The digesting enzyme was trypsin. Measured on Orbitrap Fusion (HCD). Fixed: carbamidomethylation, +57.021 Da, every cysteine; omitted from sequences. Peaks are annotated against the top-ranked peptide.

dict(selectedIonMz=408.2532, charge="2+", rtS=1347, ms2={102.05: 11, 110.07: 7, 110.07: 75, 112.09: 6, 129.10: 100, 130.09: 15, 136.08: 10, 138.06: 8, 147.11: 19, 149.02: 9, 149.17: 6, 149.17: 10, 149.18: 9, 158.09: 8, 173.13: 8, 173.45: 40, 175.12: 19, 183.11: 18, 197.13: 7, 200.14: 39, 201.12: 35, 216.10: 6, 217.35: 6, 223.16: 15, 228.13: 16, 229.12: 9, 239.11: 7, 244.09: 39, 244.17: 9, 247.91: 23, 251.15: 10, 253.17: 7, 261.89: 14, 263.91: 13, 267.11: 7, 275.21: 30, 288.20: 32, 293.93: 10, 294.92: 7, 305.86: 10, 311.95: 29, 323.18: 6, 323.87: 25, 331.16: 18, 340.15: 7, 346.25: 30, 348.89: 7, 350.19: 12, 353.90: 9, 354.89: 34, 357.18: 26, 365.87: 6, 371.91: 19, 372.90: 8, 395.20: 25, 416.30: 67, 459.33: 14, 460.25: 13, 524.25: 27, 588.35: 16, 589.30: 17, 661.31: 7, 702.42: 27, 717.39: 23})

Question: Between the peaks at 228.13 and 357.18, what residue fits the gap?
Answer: The match is glutamate (E): gap 129.05, residue mass 129.04.

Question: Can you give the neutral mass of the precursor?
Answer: 814.492 Da = 2 × (m/z − 1.00728).

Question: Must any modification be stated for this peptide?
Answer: No.

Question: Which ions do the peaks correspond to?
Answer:
147.11: y1 +K
275.21: y2 +K
346.25: y3 +A
459.33: y4 +I
702.42: y6 +NE
228.13: b2 +IN
357.18: b3 +E
129.10: y1-18
130.09: y1-17
340.15: b3-17
200.14: a2
102.05: immonium E

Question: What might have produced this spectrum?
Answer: INEIAKK (very strong)

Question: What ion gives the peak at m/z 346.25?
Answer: m/z 346.25 is identified as y3, representing the last 3 residues (AKK), charge 1+.

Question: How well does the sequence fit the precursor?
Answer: Theoretical m/z 408.2529; mass error +0.7 ppm.

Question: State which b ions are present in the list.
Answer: b2 and b3.